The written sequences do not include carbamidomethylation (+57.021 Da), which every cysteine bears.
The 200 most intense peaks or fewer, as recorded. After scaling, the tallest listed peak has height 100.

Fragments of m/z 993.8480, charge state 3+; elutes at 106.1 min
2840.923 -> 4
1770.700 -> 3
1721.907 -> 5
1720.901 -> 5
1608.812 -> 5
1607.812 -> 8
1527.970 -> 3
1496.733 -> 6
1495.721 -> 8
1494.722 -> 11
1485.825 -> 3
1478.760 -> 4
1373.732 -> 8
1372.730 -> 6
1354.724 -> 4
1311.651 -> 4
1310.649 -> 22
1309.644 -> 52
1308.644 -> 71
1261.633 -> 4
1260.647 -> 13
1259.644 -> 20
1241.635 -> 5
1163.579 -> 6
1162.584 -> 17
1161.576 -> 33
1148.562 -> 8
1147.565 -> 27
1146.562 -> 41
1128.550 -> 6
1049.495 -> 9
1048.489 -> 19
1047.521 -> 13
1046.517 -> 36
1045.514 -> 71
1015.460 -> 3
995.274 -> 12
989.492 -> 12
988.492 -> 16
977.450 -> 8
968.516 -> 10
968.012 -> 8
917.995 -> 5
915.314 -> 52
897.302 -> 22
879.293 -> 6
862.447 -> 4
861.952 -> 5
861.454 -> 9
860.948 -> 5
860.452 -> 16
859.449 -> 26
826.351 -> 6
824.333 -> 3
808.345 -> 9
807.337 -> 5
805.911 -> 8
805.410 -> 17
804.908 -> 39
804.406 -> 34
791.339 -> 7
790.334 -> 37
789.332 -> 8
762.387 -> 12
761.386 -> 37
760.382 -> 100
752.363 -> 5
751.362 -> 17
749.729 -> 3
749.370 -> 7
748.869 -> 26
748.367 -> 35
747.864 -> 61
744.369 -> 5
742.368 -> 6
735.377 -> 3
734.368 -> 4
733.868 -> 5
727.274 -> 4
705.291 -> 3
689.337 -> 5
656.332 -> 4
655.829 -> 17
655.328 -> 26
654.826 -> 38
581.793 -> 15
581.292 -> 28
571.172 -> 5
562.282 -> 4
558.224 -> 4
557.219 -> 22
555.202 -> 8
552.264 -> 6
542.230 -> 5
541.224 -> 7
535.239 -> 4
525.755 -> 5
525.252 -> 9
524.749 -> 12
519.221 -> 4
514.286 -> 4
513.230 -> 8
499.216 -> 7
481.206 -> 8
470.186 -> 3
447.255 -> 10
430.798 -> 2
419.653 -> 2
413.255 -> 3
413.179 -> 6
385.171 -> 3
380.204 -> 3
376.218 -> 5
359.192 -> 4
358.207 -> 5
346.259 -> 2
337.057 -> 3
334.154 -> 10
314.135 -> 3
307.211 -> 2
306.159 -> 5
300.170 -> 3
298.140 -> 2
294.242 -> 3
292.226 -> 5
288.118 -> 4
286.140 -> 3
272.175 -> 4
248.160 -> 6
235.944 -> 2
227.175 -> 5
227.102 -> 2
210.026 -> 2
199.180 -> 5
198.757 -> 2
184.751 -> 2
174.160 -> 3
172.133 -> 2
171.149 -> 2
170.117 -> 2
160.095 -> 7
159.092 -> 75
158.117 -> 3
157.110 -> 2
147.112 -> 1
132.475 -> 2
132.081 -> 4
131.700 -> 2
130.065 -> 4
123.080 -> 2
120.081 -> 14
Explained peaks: 147.112 is y(1) +K | 248.160 is y(2) +T | 376.218 is y(3) +Q | 447.255 is y(4) +A | 562.282 is y(5) +D | 760.382 is y(7) +PT | 859.449 is y(8) +V | 988.492 is y(9) +E | 1045.514 is y(10) +G | 1146.562 is y(11) +T | 1259.644 is y(12) +L | 1372.730 is y(13) +L | 1485.825 is y(14) +L | 541.224 is b(6) | 751.362 is b(8) +PL | 977.450 is b(10) +PE | 1048.489 is b(11) +A | 1161.576 is b(12) +L | 1308.644 is b(13) +F | 1494.722 is b(14) +W | 1607.812 is b(15) +L | 1720.901 is b(16) +L | 358.207 is y(3)-H2O | 359.192 is y(3)-NH3 | 742.368 is y(7)-H2O | 1128.550 is y(11)-H2O | 1241.635 is y(12)-H2O | 1354.724 is y(13)-H2O | 513.230 is a(6) | 199.180 is int. LL-CO | 227.102 is int. EP | 227.175 is int. LL | 272.175 is int. WL-CO | 286.140 is int. GEV | 288.118 is int. TGE | 298.140 is int. PEA | 300.170 is int. WL | 306.159 is int. FW-CO | 314.135 is int. PTD | 334.154 is int. FW | 385.171 is int. PTDA | 413.255 is int. WLL | 470.186 is int. PGGEE | 744.369 is int. PEALFW | 120.081 is immonium F | 159.092 is immonium W | 160.095 is immonium W 13C | 542.230 is b(6) 13C | 752.363 is b(8) 13C | 761.386 is y(7) 13C | 762.387 is y(7) 13C2 | 860.452 is y(8) 13C | 861.454 is y(8) 13C2 | 989.492 is y(9) 13C | 1046.517 is y(10) 13C | 1047.521 is y(10) 13C2 | 1049.495 is b(11) 13C | 1147.565 is y(11) 13C | 1148.562 is y(11) 13C2 | 1162.584 is b(12) 13C | 1163.579 is b(12) 13C2 | 1260.647 is y(12) 13C | 1309.644 is b(13) 13C | 1310.649 is b(13) 13C2 | 1311.651 is b(13) 13C3 | 1373.732 is y(13) 13C | 1495.721 is b(14) 13C | 1496.733 is b(14) 13C2 | 1608.812 is b(15) 13C | 1721.907 is b(16) 13C
Candidate: APGGEEPLPEALFWLLLTGEVPTDAQTK (98%)
PTMs: none
Precursor error: -1.9 ppm
Bonds covered: 19 of 27
Protein match: Citrate synthase (CIT1, A0A1D8PSH3)
Protein positions: 107-134
Stretches of unproven order: A1-E6, P7-L8, P9-E10, P22-T23

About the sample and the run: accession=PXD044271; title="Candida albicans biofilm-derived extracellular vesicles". Origin (species): Candida albicans. Sample conditions: strain: SC5314; material: biofilm-derived extracellular vesicles; medium: RPMI 1640 with HEPES; time: 48 h biofilm growth. Digestion: trypsin. Run on Q Exactive HF.